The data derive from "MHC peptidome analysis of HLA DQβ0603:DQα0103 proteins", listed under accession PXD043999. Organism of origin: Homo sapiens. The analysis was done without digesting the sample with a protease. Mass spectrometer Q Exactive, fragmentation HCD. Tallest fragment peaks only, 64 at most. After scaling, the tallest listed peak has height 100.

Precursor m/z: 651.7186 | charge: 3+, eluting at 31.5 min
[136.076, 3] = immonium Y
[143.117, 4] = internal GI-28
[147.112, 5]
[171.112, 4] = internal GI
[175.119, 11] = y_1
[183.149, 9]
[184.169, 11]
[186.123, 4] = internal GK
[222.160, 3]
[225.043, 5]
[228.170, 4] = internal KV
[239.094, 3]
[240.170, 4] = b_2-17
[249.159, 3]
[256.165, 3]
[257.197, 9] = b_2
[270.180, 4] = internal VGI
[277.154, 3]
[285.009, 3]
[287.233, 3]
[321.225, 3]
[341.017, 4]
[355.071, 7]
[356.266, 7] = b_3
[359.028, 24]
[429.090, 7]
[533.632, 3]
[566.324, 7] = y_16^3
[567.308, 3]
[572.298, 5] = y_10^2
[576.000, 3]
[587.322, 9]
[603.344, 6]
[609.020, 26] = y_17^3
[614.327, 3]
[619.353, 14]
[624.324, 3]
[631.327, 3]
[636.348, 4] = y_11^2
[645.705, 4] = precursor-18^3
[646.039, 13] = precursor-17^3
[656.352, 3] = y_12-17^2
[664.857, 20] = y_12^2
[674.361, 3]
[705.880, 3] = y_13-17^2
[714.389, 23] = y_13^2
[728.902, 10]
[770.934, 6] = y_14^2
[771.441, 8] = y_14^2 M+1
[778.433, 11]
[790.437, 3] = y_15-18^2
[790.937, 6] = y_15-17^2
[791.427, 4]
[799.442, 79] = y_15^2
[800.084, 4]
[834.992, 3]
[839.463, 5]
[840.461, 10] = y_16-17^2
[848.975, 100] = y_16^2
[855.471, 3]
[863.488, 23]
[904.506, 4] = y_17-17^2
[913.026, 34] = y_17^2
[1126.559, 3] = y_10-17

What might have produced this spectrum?
- KKVGIVGKYGTRYGASLR - 99%